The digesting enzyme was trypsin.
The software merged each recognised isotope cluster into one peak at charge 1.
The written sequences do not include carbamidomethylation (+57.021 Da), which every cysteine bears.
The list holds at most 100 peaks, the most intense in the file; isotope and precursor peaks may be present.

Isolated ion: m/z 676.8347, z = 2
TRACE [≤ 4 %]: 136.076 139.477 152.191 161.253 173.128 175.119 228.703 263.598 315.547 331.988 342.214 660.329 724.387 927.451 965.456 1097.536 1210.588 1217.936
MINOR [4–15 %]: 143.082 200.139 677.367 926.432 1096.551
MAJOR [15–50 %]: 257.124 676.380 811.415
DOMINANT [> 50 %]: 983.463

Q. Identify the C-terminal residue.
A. Arginine, i.e. R.

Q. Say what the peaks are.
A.
175.119,y1+
724.387,y6+
811.415,y7+
926.432,y8+
983.463,y9+
1096.551,y10+
1210.588,y11+
143.082,b2+
257.124,b3+
965.456,y9-H2O+
136.076,Imm-Y

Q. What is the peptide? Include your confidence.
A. AANIGDSGYMVVR [very strong, 99%]

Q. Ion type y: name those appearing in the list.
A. y1, y6, y7, y8, y9, y10 and y11.

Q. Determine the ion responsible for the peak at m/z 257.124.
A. The peak at m/z 257.124 comes from b3+, that is, the first 3 residues (AAN), charge 1+.

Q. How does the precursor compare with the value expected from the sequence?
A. Calculated m/z 676.8350 implies an error of -0.4 ppm.

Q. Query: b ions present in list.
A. b2 and b3.